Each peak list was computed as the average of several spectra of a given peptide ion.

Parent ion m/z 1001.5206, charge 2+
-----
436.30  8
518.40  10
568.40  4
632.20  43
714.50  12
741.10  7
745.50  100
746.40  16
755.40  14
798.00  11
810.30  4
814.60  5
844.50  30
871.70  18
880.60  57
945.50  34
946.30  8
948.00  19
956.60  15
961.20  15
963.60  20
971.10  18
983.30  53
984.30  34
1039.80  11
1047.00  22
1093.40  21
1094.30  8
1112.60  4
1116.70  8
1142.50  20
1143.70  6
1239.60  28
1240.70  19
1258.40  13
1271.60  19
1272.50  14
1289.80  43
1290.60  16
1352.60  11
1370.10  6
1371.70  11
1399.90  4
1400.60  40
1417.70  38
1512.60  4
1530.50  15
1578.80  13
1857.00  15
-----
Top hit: LETQLQENTTVLNELEK (prob. 0.99)
Theoretical neutral mass: 2001.0266 Da
Matched intensity: 51%
From protein: Probable prefoldin subunit 6 (SPAC3A11.13, O14450)
Order not shown by the fragments: L1-E2, T3-L5, E7-N8, E14-K17
Marked peaks:
-----
436.30  8 ?
518.40  10 y4
568.40  4 b5-NH3
632.20  43 y5
714.50  12 ?
741.10  7 ?
745.50  100 y6
746.40  16 y6 M+1
755.40  14 ?
798.00  11 ?
810.30  4 ?
814.60  5 a7
844.50  30 y7
871.70  18 y15-H2O^2
880.60  57 y15^2
945.50  34 y8
946.30  8 ?
948.00  19 ?
956.60  15 b8
961.20  15 ?
963.60  20 ?
971.10  18 ?
983.30  53 ?
984.30  34 ?
1039.80  11 ?
1047.00  22 ?
1093.40  21 ?
1094.30  8 ?
1112.60  4 ?
1116.70  8 ?
1142.50  20 ?
1143.70  6 ?
1239.60  28 b11-H2O
1240.70  19 ?
1258.40  13 ?
1271.60  19 y11-H2O
1272.50  14 y11-H2O M+1
1289.80  43 y11
1290.60  16 ?
1352.60  11 b12-H2O
1370.10  6 ?
1371.70  11 ?
1399.90  4 y12-H2O
1400.60  40 ?
1417.70  38 y12
1512.60  4 y13-H2O
1530.50  15 ?
1578.80  13 ?
1857.00  15 ?
-----

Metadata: The sample is from Schizosaccharomyces pombe. The technique used to fragment the peptides was CID. The fragment scans are low resolution (about ±0.5 m/z).